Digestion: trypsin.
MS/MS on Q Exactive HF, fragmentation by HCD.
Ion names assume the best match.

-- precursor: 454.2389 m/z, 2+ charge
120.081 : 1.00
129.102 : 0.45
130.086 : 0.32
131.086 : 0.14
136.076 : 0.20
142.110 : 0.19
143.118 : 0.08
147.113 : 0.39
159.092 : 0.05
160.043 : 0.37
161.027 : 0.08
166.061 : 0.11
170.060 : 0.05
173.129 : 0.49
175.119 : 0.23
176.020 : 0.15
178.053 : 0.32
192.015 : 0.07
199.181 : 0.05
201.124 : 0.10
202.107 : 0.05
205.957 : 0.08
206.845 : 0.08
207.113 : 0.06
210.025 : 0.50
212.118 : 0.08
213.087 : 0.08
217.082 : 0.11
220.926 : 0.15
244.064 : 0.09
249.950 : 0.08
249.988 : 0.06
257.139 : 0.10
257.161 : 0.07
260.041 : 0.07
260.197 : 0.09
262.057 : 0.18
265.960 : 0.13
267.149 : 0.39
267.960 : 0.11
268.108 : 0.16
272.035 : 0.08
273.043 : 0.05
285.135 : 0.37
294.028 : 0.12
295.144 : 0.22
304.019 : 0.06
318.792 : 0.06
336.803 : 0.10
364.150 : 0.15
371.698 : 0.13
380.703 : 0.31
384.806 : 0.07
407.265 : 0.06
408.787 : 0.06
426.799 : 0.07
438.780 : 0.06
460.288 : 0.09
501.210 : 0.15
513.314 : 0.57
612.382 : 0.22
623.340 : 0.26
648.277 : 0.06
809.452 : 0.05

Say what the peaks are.
y1 +K at 147.113; y2 +L at 260.197; y3 +F at 407.265; b2 +DT at 217.082; b3 +F at 364.150; b4 +H at 501.210; b5 +F at 648.277; y1-H2O at 129.102; y1-NH3 at 130.086; immonium F at 120.081

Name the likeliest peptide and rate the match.
DTFHFLK
Reliability: 0.95